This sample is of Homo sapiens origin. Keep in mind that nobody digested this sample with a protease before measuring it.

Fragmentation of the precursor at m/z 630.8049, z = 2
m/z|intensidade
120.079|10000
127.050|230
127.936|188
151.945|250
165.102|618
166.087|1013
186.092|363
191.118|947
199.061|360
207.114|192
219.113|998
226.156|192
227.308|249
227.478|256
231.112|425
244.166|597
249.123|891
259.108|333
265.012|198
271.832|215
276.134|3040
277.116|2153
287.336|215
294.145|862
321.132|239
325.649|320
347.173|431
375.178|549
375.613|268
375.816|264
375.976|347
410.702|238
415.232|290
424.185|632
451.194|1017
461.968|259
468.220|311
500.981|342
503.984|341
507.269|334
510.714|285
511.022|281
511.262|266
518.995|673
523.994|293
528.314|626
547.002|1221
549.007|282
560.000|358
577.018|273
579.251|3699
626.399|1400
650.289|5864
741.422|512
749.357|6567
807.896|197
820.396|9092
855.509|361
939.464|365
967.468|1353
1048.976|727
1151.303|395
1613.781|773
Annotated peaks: {"imm. F": 120.079, "y1+": 166.087, "int AF-CO": 191.118, "int AF": 219.113, "y2-H2O+": 276.134, "y2-NH3+": 277.116, "y2+": 294.145, "b6++": 325.649, "int AFQ": 347.173, "b7++": 375.178, "b8++": 410.702, "y3-NH3+": 424.185, "b4+": 451.194, "b5+": 579.251, "b6+": 650.289, "b7+": 749.357, "b8+": 820.396, "a9+": 939.464, "b9+": 967.468}
Rank 1: [Acetyl]-AEAHQAVAFQF
Est. probability: 0.99
Runners-up: none close
Mods: acetylation on the N-terminus
Precursor error: +1.4 ppm
Bonds covered: 7 of 10
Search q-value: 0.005
Measured neutral mass: 1259.595 Da
Order not fixed by the main ion series: A1-H4